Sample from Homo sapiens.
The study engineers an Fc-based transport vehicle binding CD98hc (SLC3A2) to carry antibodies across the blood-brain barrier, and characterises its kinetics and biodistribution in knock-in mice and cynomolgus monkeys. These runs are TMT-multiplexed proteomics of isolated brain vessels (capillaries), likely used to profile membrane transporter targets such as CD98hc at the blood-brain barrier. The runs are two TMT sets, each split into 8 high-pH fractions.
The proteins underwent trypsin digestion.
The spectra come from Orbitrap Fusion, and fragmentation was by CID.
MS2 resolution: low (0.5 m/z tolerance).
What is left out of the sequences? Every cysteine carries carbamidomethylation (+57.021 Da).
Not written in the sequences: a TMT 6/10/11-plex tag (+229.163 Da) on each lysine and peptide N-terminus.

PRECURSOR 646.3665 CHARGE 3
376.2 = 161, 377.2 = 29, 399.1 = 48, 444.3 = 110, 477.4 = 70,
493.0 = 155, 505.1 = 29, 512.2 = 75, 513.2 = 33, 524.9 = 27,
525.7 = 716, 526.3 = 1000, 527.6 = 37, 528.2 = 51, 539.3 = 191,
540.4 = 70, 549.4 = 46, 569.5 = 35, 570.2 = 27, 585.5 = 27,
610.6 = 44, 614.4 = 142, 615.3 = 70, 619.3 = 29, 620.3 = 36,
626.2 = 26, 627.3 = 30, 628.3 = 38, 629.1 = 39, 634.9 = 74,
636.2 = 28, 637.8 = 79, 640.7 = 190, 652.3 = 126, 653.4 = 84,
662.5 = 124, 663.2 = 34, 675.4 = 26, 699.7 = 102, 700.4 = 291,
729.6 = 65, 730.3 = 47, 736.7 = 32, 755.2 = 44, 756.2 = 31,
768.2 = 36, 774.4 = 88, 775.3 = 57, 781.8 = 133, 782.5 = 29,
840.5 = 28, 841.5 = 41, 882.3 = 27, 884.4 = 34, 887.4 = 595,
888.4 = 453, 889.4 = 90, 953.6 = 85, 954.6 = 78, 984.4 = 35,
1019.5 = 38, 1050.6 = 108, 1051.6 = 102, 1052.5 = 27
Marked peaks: y1 = 376.2; y1 13C = 377.2; b6++ = 444.3; y6++ = 477.4; b7++ = 493.0; y7++ = 525.7; y2 = 539.3; y2 13C = 540.4; b4-H2O = 627.3; b4-NH3 = 628.3; y3 = 652.3; b11++ = 700.4; b5 = 774.4; b5 13C = 775.3; y4-NH3 = 782.5; b6 = 887.4; y6 = 953.6; b7 = 984.4; y7 = 1050.6
Best hit: EASQELPPGFLYK (prob. 98%)
Formula: C85[13C]8H143N17[15N]2O25 | Theoretical neutral mass: 1936.0712 Da | Precursor error: +3.4 ppm | Intensity explained: 44% | Source protein: Amphiphysin (AMPH, P49418) | Location: 614-626 | Species: Homo sapiens | Measured neutral mass: 1936.078 Da | Order taken from the database: E1-E5, P8-F10